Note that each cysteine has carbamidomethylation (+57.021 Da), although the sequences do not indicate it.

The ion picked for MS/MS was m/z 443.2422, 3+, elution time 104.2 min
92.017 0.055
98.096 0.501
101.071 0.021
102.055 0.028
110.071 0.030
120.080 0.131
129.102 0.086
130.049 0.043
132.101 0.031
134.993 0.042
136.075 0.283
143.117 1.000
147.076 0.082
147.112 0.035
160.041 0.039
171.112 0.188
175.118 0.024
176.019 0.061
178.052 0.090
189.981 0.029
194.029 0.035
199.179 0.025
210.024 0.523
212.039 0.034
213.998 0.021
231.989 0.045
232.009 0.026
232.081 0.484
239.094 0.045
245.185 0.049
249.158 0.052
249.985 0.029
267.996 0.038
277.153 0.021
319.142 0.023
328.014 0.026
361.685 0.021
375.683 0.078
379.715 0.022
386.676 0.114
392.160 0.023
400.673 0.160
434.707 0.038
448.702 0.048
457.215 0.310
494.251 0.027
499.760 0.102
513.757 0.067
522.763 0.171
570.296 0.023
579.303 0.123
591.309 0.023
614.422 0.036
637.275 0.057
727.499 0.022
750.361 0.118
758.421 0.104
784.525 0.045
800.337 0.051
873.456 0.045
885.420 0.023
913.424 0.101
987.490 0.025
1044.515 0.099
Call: GIIGNDGRHYIL (99%)
Mods: none; Theoretical neutral mass: 1326.7044 Da; Share of listed intensity explained: 36%; Observed mass: 1326.705 Da; Termini: one end was not made by the enzyme; Order not shown by the fragments: G1-I2, G7-Y10
What each peak is:
132.101 → y1
245.185 → y2
758.421 → y6
379.715 → y6^2
873.456 → y7
987.490 → y8
494.251 → y8^2
1044.515 → y9
522.763 → y9^2
579.303 → y10^2
171.112 → b2
513.757 → y9-18^2
143.117 → a2
110.071 → immonium H
136.075 → immonium Y

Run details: Species in the dataset: Homo sapiens and Mus musculus. The enzyme used for digestion was trypsin. Instrument used: Q Exactive.